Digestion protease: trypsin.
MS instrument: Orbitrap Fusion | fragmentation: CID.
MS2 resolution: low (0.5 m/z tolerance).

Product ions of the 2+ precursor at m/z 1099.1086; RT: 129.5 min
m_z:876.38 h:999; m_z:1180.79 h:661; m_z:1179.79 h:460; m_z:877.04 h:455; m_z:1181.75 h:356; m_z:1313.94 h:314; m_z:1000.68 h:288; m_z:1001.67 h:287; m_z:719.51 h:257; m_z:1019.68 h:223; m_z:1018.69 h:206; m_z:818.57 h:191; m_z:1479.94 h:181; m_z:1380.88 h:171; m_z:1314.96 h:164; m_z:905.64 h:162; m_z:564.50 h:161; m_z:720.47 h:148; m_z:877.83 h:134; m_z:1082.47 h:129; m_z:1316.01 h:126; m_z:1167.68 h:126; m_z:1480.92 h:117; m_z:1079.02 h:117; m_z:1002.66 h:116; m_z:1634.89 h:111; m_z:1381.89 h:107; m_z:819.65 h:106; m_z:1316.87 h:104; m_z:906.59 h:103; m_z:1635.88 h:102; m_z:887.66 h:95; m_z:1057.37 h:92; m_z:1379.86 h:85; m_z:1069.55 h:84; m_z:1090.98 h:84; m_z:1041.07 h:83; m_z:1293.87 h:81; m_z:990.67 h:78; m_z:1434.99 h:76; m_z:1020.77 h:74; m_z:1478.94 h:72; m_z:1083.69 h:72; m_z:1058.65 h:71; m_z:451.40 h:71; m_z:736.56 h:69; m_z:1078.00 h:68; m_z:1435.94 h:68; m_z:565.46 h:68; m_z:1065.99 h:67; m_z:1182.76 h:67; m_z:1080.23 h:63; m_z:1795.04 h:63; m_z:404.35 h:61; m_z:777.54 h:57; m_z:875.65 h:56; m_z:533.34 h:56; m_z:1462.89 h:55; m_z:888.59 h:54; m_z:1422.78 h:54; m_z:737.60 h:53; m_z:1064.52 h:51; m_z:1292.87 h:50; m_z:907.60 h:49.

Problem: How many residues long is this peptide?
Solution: Its length is 15 residues.

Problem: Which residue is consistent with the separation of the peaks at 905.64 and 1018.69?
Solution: The two peaks differ by 113.05; this matches leucine or isoleucine (L/I), residue mass 113.08.

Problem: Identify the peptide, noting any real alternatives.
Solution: (tmtpro)-VEADVSLPSMQGDLK(tmtpro) (prob. 0.99)

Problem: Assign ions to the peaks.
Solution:
mz,ion
404.35,b1+
451.40,y1+
533.34,b2+
564.50,y2+
565.46,y2+ M+1
719.51,b4+
720.47,b4+ M+1
736.56,y4+
818.57,b5+
819.65,b5+ M+1
887.66,b6-H2O+
888.59,b6-H2O+ M+1
905.64,b6+
906.59,b6+ M+1
990.67,a7+
1000.68,b7-H2O+
1018.69,b7+
1090.98,p-NH3++
1179.79,y8+
1292.87,y9+
1379.86,y10+
1478.94,y11+